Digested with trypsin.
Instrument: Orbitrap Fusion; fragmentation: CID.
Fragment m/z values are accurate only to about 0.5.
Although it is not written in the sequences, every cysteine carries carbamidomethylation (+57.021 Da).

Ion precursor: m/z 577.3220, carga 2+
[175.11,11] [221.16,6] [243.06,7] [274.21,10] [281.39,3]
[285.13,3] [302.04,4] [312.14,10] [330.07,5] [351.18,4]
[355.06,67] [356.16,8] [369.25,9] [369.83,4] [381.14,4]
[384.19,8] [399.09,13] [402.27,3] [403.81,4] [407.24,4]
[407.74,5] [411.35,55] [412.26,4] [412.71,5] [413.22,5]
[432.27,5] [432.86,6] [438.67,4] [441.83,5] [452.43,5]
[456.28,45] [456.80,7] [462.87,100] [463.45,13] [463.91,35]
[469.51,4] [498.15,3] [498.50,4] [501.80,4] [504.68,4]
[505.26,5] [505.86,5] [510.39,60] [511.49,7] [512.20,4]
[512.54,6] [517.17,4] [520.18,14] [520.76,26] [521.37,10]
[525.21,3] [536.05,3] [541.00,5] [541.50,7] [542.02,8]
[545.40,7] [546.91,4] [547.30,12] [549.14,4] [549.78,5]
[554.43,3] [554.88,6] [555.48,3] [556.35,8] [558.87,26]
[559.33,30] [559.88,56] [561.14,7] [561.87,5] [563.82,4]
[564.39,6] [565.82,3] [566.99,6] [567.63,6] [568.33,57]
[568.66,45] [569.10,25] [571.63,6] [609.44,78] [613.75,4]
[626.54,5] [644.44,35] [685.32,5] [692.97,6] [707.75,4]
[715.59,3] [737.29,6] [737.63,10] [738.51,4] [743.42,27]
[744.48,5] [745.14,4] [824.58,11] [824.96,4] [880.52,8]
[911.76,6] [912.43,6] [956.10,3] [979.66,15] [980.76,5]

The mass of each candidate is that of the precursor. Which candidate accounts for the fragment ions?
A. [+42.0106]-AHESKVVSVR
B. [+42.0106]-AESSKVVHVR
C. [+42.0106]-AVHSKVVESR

Option B, [+42.0106]-AESSKVVHVR. b and y ions matched in the spectrum: 7 for A, 19 for B and 4 for C.

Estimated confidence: very strong
Peak annotations:
m/z 175.11: y1
m/z 274.21: y2
m/z 411.35: y3
m/z 510.39: y4
m/z 609.44: y5
m/z 737.63: y6
m/z 369.25: y6(2+)
m/z 824.58: y7
m/z 456.28: y8(2+)
m/z 520.76: y9(2+)
m/z 545.40: b5
m/z 644.44: b6
m/z 743.42: b7
m/z 880.52: b8
m/z 979.66: b9
m/z 312.14: b3-18
m/z 399.09: b4-18
m/z 568.33: parent-18(2+)
m/z 412.26: y3 isotope
m/z 511.49: y4 isotope
m/z 738.51: y6 isotope
m/z 744.48: b7 isotope
m/z 980.76: b9 isotope